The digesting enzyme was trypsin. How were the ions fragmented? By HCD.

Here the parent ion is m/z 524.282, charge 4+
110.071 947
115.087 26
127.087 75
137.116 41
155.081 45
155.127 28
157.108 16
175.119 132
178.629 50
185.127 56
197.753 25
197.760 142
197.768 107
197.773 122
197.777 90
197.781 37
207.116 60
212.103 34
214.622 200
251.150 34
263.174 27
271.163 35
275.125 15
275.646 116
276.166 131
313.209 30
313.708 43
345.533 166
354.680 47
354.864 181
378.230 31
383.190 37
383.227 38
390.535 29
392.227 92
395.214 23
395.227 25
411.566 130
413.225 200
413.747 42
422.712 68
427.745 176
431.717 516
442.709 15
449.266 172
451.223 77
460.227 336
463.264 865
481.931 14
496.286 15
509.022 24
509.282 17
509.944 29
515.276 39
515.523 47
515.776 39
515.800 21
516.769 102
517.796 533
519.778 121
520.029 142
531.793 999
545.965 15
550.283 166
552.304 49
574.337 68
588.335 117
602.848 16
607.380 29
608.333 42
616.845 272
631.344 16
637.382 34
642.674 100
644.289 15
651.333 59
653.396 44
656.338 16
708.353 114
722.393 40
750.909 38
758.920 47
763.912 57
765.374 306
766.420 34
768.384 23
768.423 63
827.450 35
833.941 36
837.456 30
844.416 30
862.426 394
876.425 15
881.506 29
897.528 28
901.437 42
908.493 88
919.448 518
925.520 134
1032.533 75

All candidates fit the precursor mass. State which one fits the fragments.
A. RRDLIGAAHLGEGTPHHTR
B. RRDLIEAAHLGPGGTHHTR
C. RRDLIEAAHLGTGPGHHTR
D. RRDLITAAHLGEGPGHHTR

It's B: RRDLIEAAHLGPGGTHHTR. Matched ions (b and y): 11 for A, 35 for B, 28 for C and 20 for D.

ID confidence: 99%
Fragment matches: 110.071 [immonium H], 127.087 [internal-GP-CO], 155.081 [internal-GP], 157.108 [b2²⁺], 175.119 [y1], 207.116 [y3²⁺], 212.103 [internal-GPG], 214.622 [b3²⁺], 251.150 [internal-HL], 271.163 [b4²⁺], 275.125 [internal-HH], 275.646 [y4²⁺], 276.166 [y2], 313.209 [b2], 354.680 [y6²⁺], 354.864 [b9³⁺], 383.190 [y7²⁺], 390.535 [y11³⁺], 392.227 [b6²⁺], 395.214 [y3-H2O], 411.566 [b11³⁺], 413.225 [y3], 422.712 [y8-H2O²⁺], 427.745 [b7²⁺], 431.717 [y8²⁺], 451.223 [y9-H2O²⁺], 460.227 [y9²⁺], 463.264 [b8²⁺], 481.931 [b14³⁺], 516.769 [y10²⁺], 519.778 [parent-H2O⁴⁺], 520.029 [parent-NH3⁴⁺], 531.793 [b9²⁺], 550.283 [y4], 588.335 [b10²⁺], 608.333 [b11-NH3²⁺], 616.845 [b11²⁺], 637.382 [b5-NH3], 651.333 [y5], 656.338 [y13²⁺], 708.353 [y6], 722.393 [b14²⁺], 763.912 [b15-H2O²⁺], 765.374 [y7], 766.420 [b6-NH3], 833.941 [y16²⁺], 837.456 [b7-NH3], 844.416 [y8-H2O], 862.426 [y8], 897.528 [a8], 901.437 [y9-H2O], 908.493 [b8-NH3], 919.448 [y9], 925.520 [b8], 1032.533 [y10]